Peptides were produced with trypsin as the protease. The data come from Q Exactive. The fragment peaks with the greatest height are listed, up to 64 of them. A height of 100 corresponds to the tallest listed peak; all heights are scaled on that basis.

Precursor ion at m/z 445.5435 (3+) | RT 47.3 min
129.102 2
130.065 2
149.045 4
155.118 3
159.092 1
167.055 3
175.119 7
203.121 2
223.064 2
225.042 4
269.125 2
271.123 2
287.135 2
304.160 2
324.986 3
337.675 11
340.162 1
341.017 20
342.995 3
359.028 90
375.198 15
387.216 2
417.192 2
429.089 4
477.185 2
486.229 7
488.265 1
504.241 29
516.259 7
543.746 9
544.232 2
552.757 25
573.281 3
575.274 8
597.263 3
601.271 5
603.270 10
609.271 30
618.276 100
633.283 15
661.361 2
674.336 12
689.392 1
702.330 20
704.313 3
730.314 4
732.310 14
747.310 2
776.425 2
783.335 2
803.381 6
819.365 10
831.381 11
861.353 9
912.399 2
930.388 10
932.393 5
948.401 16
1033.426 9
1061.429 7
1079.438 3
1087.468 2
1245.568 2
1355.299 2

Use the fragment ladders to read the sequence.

Precursor: m/z 445.5435; charge: 3+; neutral mass: 1333.609 Da.

Starting from water plus a proton (19.018), the y series reads from the C-terminus:
y1 175.119: +156.101 = R
y2 304.160: +129.041 = E
y3 375.198: +71.038 = A
y4 504.241: +129.043 = E
y5 633.283: +129.042 = E
y6 819.365: +186.082 = W
y7 948.401: +129.036 = E
Remaining mass between the last y ion and MH+: 386.21 = a gap of unknown composition

Stepping through the b ions from the N-terminus, beginning from a proton (1.007):
b? 387.216: +386.209 = a gap of unknown composition
b? 516.259: +129.043 = E
b? 831.381: +315.122 = a gap that could be E + W

What the steps support is [386.209 Da]EWEEAER; they leave the rest open.

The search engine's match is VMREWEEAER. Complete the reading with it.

386.209 Da is VMR, whose residues add up to 386.210.
Peptide mass: 1333.608 Da (calculated).

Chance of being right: 0.99
Fragment assignments: Imm-W 159.09; y1 175.12; a2 203.12; y2-NH3 287.14; y2 304.16; y3 375.20; b3 387.22; internal-MRE 417.19; y4-H2O 486.23; a4 488.27; y4 504.24; b4 516.26; y8-H2O(2+) 543.75; y8(2+) 552.76; internal-REWE 601.27; internal-MREW 603.27; y9-H2O(2+) 609.27; y9(2+) 618.28; y5 633.28; a6 803.38; y6 819.37; b6 831.38; y7-H2O 930.39; y7 948.40